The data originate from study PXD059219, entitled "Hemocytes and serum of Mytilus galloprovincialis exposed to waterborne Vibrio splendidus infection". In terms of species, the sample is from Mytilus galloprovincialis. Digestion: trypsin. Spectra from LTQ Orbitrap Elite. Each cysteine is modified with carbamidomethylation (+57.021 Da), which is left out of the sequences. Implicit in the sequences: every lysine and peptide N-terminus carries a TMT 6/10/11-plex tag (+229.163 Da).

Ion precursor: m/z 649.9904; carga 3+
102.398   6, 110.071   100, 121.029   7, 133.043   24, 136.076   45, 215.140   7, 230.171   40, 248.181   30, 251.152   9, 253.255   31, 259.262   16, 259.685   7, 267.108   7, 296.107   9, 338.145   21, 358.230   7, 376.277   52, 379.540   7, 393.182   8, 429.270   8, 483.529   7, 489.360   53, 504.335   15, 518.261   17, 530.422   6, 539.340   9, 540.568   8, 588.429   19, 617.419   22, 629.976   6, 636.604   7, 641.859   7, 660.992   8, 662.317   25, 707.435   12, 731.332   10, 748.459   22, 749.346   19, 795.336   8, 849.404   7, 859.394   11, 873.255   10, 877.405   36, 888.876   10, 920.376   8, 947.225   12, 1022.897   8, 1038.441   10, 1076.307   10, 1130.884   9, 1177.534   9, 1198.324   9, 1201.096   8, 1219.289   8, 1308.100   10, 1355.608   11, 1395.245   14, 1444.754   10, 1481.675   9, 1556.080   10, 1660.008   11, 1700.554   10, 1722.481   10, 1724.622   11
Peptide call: QCSGSQCYCVLK - high
Mods: only the fixed ones; Molecular formula: C75[13C]8H136N20[15N]2O25S3; Precursor mass error: +3.9 ppm; Bonds covered: 9 of 11; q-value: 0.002; Protein match: Thyroglobulin type-1 domain-containing protein (MGAL_10B089008, A0A8B6C4T2); Measured neutral mass: 1946.949 Da; Order not shown by the fragments: S3-G4, C7-Y8
Fragment assignments:
m/z 489.360: y2
m/z 376.277: y1
m/z 136.076: imm(Y)
m/z 230.171: intact tag
m/z 877.405: b6
m/z 662.317: b4
m/z 133.043: imm(C(cam))
m/z 748.459: y4
m/z 588.429: y3
m/z 749.346: b5
m/z 518.261: b2
m/z 859.394: b6-H2O
m/z 731.332: b5-H2O
m/z 358.230: b1